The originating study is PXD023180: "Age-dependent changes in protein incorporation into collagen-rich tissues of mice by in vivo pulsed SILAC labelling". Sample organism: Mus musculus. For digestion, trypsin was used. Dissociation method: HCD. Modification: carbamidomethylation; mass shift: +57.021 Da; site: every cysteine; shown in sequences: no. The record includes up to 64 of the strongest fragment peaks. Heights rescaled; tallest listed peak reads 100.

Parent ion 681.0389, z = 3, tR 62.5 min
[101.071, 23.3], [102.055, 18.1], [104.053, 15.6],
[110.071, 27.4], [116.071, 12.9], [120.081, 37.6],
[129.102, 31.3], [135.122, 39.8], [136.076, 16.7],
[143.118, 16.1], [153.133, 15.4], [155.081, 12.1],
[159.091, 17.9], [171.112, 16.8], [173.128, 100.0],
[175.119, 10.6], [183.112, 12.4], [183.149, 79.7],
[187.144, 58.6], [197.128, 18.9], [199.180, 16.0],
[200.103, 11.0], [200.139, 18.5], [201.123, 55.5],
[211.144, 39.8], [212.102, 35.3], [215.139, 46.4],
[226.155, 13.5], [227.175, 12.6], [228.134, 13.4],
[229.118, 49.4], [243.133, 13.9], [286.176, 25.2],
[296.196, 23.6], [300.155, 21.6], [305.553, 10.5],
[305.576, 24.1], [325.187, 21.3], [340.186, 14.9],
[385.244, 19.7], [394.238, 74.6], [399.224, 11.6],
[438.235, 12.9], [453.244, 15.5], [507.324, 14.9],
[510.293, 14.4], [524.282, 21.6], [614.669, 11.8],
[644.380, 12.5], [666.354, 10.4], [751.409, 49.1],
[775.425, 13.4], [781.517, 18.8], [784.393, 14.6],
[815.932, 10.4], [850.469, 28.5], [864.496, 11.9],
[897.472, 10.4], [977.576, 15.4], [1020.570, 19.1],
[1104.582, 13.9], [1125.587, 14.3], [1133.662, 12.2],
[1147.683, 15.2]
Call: SIPLEGLVQSELMHLPSGK[Label:13C(6)], 99%
Modified residues: a heavy SILAC label on K19
Molecular formula: C84[13C]6H151N23O28S
Calculated monoisotopic mass: 2040.1021 Da
Precursor error: -3.5 ppm
Explained intensity: 38%
Cleavages seen: 10 of 18
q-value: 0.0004
Precursor neutral mass: 2040.095 Da
Peak annotations:
ion	m/z
immonium Q	101.071
immonium E	102.055
immonium M	104.053
immonium H	110.071
y1-H2O	135.122
y1	153.133
a2	173.128
b2-H2O	183.112
b2	201.123
int LEG	300.155
int PLE	340.186
y4	394.238
int EGLV	399.224
y5	507.324
int PLEGL	510.293
y6	644.380
y12^2+	666.354
y14^2+	751.409
y7	775.425
y15^2+	815.932
y10	1104.582